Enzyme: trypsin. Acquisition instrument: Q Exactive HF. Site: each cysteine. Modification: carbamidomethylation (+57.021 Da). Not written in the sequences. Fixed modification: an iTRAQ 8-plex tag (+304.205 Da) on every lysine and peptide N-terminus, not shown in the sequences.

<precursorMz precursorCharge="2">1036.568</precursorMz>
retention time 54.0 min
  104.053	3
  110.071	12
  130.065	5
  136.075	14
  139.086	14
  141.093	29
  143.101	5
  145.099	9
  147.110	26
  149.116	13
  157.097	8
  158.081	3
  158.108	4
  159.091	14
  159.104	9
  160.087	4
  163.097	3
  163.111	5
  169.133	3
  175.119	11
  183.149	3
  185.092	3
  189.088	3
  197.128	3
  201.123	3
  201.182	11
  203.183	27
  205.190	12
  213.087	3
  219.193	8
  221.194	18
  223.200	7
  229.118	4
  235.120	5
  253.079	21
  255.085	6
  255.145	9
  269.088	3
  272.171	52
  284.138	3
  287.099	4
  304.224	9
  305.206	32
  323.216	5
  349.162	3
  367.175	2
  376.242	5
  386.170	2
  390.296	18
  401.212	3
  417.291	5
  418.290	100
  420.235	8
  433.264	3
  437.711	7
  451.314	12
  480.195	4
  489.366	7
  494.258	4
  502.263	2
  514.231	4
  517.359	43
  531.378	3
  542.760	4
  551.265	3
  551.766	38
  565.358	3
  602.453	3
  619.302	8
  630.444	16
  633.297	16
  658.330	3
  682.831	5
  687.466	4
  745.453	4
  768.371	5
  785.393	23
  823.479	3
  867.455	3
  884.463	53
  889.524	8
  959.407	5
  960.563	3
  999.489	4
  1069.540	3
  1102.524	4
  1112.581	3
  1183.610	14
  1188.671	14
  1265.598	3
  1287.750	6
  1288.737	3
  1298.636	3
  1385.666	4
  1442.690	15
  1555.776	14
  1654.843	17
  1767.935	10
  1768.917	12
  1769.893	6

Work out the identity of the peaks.
175.119 → y1
272.171 → y2
401.212 → y3
502.263 → y4
785.393 → y6
884.463 → y7
999.489 → y8
1112.581 → y9
1183.610 → y10
1298.636 → y11
1385.666 → y12
1442.690 → y13
1555.776 → y14
1654.843 → y15
418.290 → b1
517.359 → b2
630.444 → b3
687.466 → b4
889.524 → b6
960.563 → b7
1188.671 → b9
1287.750 → b10
255.145 → y2-NH3
768.371 → y6-NH3
390.296 → a1
489.366 → a2
602.453 → a3
169.133 → internal VP-CO
197.128 → internal VP
201.123 → internal LD-CO
229.118 → internal LD
284.138 → internal PW
514.231 → internal PWTE
159.091 → imm. W

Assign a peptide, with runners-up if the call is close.
IVLGSDALDVPWTEPR
Conf.: 99%

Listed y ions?
y1, y2, y3, y4, y6, y7, y8, y9, y10, y11, y12, y13, y14 and y15.

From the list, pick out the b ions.
b1, b2, b3, b4, b6, b7, b9 and b10.

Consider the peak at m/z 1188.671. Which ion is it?
The ion b9 gives the peak at m/z 1188.671; it corresponds to the first 9 residues (IVLGSDALD), charge 1+.